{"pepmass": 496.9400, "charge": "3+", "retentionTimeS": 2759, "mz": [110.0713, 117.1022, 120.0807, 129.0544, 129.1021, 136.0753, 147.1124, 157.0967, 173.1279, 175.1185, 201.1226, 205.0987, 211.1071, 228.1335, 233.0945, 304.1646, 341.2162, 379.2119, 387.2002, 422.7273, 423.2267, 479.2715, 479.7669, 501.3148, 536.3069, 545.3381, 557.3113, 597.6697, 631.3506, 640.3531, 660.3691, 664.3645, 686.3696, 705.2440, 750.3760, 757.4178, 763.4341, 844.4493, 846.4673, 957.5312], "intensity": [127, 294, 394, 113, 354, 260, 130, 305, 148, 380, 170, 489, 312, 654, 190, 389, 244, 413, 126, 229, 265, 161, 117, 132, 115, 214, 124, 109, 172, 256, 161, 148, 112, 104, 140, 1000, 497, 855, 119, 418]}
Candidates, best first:
1. VQFGVLSPDELKR with an M+1 precursor: good
Calculated monoisotopic mass: 1486.8144 Da; Cleavages seen: 8 of 12; Protein match: DNA-directed RNA polymerase II subunit RPB1 (POLR2A, P24928); Organism: Homo sapiens; Order taken from the database: V1-Q2, G4-V5, E10-K12
Fragment matches:
y1+: 175.1185
y4+: 545.3381
y5+: 660.3691
y6+: 757.4178
y6++: 379.2119
y7+: 844.4493
y7++: 422.7273
y8+: 957.5312
y8++: 479.2715
y10++: 557.3113
b2+: 228.1335
y12-NH3++: 686.3696
b2-NH3+: 211.1071
GV-CO internal: 129.1021
GV internal: 157.0967
LS-CO internal: 173.1279
LS internal: 201.1226
FGV internal: 304.1646
imm. F: 120.0807
y7++ isotope: 423.2267

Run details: Taxon: Homo sapiens. Digestion of the proteins employed trypsin. Spectra were acquired by HCD fragmentation.